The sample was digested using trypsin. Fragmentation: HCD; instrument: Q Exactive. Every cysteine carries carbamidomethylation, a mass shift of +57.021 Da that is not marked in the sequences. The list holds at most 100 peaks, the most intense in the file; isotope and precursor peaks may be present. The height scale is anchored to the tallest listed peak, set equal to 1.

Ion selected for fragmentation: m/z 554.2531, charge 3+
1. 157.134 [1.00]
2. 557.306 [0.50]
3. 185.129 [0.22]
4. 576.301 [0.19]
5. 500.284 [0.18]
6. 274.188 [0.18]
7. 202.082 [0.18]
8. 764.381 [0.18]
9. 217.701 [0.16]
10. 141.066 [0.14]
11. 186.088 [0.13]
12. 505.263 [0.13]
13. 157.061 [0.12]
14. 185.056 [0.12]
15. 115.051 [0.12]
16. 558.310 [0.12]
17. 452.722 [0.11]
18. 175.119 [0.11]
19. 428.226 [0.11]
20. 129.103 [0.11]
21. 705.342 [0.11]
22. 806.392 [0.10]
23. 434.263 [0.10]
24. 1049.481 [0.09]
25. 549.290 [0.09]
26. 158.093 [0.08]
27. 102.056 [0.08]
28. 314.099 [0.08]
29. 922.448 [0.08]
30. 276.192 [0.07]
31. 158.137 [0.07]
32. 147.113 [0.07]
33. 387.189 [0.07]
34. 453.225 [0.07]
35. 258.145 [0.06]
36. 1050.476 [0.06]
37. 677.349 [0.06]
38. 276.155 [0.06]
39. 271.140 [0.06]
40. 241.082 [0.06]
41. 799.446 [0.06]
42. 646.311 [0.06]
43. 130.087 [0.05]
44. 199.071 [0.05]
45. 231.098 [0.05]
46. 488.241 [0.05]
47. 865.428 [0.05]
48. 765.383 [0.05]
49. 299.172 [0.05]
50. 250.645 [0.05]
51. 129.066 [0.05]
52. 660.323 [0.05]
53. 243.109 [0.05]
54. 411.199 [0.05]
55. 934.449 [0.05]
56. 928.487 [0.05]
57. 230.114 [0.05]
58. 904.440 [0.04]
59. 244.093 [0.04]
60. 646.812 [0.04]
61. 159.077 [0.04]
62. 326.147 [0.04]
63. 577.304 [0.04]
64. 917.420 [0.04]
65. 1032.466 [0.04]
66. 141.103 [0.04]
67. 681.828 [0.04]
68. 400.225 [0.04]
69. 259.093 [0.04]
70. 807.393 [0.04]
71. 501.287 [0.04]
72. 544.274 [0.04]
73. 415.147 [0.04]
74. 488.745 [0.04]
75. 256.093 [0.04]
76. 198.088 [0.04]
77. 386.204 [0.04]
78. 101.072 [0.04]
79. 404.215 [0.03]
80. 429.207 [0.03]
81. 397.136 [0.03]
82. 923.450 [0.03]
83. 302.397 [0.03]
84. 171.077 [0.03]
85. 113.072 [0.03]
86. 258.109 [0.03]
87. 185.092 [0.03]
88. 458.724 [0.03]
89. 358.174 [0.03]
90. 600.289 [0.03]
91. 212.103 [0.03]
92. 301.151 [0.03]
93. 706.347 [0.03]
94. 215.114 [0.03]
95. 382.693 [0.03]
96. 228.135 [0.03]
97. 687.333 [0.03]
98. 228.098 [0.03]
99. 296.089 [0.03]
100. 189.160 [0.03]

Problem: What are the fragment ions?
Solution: y1 (175.119) | y2 (274.188) | y4 (500.284) | y4++ (250.645) | y5 (557.306) | y6 (799.446) | y6++ (400.225) | y7 (928.487) | b2 (202.082) | y1-NH3 (158.093) | y3-NH3 (386.204) | b2-NH3 (185.056) | b3-NH3 (314.099) | int(EK[+114.0429]G-H2O) (411.199) | int(EK[+114.0429]G) (429.207) | imm E (102.056) | y4 iso1 (501.287) | y5 iso1 (558.310)

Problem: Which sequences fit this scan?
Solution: {"SNEEGSEEK[+114.0429]GPEVR": 0.99}

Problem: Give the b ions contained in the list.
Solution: b2.

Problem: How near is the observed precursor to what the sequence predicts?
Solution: Referenced to the computed m/z of 554.2518, the error is +2.3 ppm.

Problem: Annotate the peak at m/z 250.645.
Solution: The annotation at m/z 250.645 is y4++, which stands for the last 4 residues (PEVR), charge 2+.

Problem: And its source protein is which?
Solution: 14-3-3 protein sigma (SFN, P31947), residues 69 to 82.